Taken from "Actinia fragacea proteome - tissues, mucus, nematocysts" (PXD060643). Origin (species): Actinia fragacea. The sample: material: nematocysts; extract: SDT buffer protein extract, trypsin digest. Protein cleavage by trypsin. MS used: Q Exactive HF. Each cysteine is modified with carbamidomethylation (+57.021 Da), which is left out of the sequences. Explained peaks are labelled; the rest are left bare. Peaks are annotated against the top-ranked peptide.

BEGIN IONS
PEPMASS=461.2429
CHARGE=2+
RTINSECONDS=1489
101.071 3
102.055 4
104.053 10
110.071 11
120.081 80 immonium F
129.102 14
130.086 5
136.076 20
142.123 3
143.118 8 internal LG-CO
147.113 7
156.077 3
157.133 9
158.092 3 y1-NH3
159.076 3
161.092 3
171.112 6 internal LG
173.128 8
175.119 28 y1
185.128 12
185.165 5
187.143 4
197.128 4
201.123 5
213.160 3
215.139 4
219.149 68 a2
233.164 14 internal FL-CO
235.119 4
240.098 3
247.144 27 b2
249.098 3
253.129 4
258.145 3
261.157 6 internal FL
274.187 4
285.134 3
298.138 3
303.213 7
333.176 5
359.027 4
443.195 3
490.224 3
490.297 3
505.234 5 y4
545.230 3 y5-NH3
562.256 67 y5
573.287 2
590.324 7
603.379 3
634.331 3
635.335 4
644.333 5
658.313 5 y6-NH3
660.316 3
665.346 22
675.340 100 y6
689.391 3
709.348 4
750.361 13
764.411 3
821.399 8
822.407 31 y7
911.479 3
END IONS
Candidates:
1. VFLGNTDR: 99%
Modifications: none
Molecular formula: C40H64N12O13
Theoretical neutral mass: 920.4716 Da
Bond coverage: 5 of 7
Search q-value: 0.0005
Protein match: Uncharacterized protein LOC116297801 (LOC116297801, A0A6P8I9V9)
Protein positions: 4042-4049
Neutral mass: 920.471 Da